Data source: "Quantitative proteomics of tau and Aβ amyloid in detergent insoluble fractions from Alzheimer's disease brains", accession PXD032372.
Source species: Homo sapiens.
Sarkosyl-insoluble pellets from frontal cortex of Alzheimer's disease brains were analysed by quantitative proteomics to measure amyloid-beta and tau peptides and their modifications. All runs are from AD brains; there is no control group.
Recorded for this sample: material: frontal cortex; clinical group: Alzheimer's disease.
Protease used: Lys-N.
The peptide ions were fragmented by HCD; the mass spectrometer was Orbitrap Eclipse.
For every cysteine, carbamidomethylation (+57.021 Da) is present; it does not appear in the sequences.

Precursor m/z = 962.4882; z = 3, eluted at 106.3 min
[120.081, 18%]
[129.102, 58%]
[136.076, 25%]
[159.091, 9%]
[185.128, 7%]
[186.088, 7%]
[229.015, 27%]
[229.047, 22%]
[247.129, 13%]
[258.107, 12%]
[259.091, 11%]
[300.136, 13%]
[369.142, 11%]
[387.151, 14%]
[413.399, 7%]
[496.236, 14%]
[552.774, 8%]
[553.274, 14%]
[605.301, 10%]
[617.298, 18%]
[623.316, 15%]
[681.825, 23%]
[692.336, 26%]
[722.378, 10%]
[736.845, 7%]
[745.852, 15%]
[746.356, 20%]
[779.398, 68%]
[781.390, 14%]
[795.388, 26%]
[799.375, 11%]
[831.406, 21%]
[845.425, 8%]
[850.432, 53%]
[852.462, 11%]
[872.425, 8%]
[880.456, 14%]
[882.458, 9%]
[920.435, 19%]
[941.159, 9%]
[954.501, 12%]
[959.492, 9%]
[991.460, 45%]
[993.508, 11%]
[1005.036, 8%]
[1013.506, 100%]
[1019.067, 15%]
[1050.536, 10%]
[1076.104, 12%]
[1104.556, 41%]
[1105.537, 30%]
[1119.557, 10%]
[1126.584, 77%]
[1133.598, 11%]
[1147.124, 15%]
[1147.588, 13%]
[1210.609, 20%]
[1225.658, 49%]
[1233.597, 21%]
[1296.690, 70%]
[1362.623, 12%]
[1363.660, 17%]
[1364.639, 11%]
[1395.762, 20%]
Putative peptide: KQGQYSPMAIEEQVAVIYAGVRGYLD, confident, 99%
Mods: none
Elemental formula: C129H201N33O40S
Matched intensity: 68%
Observed mass: 2884.443 Da
Residues the ladder does not order: K1-Y5, P7-M8, R22-Y24, L25-D26
Peak annotations:
247.129  y2
623.316  y5
722.378  y6
779.398  y7
850.432  y8
1013.506  y9
1126.584  y10
1225.658  y11
1296.690  y12
1395.762  y13
605.301  b5
692.336  b6
920.435  b8
991.460  b9
496.236  b9²⁺
1104.556  b10
552.774  b10²⁺
1233.597  b11
617.298  b11²⁺
1362.623  b12
681.825  b12²⁺
745.852  b13²⁺
795.388  b14²⁺
882.458  y16-H2O²⁺
120.081  b2-H2O²⁺
736.845  b13-H2O²⁺
185.128  int AI
186.088  int QG
258.107  int EQ
259.091  int EE
300.136  int PMA
369.142  int EEQ-H2O
387.151  int EEQ
136.076  Imm-Y
746.356  b13²⁺ M+1